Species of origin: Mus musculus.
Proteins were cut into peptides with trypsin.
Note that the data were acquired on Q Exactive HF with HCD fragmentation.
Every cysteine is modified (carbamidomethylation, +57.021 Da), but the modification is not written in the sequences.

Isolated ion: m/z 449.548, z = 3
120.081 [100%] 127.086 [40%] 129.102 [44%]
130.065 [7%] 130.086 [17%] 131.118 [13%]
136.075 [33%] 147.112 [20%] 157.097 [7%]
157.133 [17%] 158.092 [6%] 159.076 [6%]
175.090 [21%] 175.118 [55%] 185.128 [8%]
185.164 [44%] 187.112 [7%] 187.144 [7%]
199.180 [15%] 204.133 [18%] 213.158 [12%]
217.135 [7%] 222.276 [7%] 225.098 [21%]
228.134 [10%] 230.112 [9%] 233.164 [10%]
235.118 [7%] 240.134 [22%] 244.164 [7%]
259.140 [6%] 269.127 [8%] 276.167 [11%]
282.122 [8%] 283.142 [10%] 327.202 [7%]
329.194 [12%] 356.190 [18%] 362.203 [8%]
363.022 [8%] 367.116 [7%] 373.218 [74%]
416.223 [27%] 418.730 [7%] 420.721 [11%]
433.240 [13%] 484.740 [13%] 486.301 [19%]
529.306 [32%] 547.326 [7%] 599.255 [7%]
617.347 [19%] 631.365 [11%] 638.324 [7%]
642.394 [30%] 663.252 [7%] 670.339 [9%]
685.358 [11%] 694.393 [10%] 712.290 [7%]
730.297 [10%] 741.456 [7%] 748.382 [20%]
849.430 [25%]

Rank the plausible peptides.
LCSHTMMLPTR (99%)

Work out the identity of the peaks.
[(158.09, "y1-NH3"), (175.12, "y1"), (187.11, "y3²⁺"), (259.14, "y2-NH3"), (276.17, "y2"), (356.19, "y3-NH3"), (373.22, "y3"), (484.74, "y8-H2O²⁺"), (486.30, "y4"), (599.26, "b5"), (617.35, "y5"), (712.29, "b6-H2O"), (730.30, "b6"), (748.38, "y6"), (849.43, "y7")]

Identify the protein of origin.
Transcriptional adapter 1 (Tada1, Q99LM9), residues 138 to 148.

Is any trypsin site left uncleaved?
Count: 0.

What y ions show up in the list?
y1, y2, y3, y4, y5, y6 and y7.

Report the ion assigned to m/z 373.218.
m/z: 373.218 | Ion: y3 | Description: the last 3 residues (PTR), charge 1+